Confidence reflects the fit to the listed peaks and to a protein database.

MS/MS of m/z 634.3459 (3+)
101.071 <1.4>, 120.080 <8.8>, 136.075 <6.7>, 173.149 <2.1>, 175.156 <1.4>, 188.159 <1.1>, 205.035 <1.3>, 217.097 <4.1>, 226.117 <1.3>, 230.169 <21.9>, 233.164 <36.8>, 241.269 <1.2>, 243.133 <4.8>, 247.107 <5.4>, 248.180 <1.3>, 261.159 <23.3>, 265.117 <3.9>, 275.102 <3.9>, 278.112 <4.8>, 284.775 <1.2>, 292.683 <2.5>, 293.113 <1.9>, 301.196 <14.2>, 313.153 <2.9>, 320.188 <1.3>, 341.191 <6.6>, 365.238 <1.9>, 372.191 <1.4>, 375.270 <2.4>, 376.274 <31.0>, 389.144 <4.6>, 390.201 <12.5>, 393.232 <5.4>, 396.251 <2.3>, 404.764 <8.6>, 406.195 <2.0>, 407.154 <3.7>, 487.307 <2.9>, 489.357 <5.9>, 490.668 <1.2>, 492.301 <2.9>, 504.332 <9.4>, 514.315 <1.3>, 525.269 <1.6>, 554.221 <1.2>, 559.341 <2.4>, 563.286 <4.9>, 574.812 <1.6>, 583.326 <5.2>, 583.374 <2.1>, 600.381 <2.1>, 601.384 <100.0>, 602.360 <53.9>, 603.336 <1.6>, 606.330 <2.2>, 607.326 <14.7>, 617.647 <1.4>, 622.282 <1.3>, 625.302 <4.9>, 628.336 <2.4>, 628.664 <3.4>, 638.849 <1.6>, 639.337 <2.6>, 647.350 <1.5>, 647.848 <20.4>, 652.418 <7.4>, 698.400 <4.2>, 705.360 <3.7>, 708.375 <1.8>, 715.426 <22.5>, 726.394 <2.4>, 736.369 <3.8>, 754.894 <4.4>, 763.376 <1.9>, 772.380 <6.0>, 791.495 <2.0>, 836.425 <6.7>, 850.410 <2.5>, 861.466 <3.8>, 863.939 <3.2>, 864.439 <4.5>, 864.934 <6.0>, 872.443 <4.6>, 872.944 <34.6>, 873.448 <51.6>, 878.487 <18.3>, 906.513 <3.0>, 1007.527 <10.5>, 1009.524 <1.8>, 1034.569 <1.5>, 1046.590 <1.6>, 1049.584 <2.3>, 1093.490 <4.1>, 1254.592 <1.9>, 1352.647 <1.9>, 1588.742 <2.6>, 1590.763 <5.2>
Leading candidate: [TMT6plex]-YVDENQDRYIK[TMT6plex], probability 0.99
PTMs: a TMT 6/10/11-plex tag on the N-terminus and a TMT 6/10/11-plex tag on K11; Elemental formula: C79[13C]8H135N19[15N]2O26; Monoisotopic mass: 1900.0096 Da; Matched intensity: 25%; Bond coverage: 9 of 10; Protein's organism: Felis catus; Precursor neutral mass: 1900.016 Da
What each peak is: imm. Q 101.071, imm. Y 136.075, tag ion 230.169, a(1) 365.238, y(1) 376.274, b(1) 393.232, y(4)-NH3(2+) 396.251, y(4)(2+) 404.764, y(2) 489.357, b(2) 492.301, y(7)-NH3(2+) 574.812, y(7)(2+) 583.326, b(3) 607.326, b(8)(2+) 625.302, prec-H2O(3+) 628.336, prec-NH3(3+) 628.664, y(8)-H2O(2+) 638.849, y(8)-NH3(2+) 639.337, y(8)(2+) 647.848, y(3) 652.418, y(9)(2+) 705.360, a(4) 708.375, b(4) 736.369, y(10)(2+) 754.894, b(10)(2+) 763.376, y(4)-NH3 791.495, b(5) 850.410, y(5)-NH3 906.513, y(6)-NH3 1034.569, b(7) 1093.490

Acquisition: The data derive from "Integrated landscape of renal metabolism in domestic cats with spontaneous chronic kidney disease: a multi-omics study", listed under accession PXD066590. The sample derives from Felis catus. Sample conditions: material: kidney cortex. Enzyme: trypsin. These spectra were measured on Orbitrap Fusion Lumos.